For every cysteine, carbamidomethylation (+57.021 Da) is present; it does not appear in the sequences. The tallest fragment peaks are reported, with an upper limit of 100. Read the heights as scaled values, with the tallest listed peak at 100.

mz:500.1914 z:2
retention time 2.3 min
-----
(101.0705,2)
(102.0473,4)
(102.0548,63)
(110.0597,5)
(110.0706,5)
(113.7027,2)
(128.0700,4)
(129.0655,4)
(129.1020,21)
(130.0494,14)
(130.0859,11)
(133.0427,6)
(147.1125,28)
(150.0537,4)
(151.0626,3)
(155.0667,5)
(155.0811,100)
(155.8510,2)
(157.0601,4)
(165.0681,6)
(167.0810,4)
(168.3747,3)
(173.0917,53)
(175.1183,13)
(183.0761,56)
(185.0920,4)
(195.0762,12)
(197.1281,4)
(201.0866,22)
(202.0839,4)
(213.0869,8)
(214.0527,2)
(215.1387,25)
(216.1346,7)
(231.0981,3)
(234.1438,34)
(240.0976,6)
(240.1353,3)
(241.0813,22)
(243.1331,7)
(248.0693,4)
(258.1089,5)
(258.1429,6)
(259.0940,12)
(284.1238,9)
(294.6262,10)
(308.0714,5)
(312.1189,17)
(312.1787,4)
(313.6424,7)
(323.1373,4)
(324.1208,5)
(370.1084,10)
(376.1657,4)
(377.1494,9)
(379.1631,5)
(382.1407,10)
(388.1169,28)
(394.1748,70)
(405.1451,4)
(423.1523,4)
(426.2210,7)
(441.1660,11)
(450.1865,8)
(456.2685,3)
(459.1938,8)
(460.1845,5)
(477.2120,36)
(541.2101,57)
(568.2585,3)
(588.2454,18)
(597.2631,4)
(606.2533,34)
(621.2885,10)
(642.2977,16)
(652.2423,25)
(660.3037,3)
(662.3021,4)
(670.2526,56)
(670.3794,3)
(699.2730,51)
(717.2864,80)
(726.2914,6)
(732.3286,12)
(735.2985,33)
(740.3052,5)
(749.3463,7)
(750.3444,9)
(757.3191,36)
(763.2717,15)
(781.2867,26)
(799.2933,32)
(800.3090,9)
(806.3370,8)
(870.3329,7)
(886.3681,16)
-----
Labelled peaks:
147.1125,y1 +K
234.1438,y2 +S
394.1748,y3 +C
541.2101,y4 +M(ox)
670.2526,y5 +E
799.2933,y6 +E
870.3329,y7 +A
201.0866,b2 +EA
129.1020,y1-H2O
130.0859,y1-NH3
216.1346,y2-H2O
376.1657,y3-H2O
377.1494,y3-NH3
477.2120,y4-CH4SO
606.2533,y5-CH4SO
652.2423,y5-H2O
735.2985,y6-CH4SO
781.2867,y6-H2O
806.3370,y7-CH4SO
183.0761,b2-H2O
312.1189,b3-H2O
102.0548,a1
173.0917,a2
133.0427,C(cam) immonium
Top hit: EAEEM(ox)CSK, firm
PTMs: oxidation on M5
Molecular formula: C37H62N10O18S2
Share of listed intensity explained: 48%
Backbone bonds with an ion: 7 of 7
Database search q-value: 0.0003
Measured neutral mass: 998.368 Da
Residues whose order the peaks leave open: none

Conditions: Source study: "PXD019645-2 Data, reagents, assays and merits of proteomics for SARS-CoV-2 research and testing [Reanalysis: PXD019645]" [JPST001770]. Digestion enzyme: trypsin. The measurements were made on Orbitrap Fusion Lumos.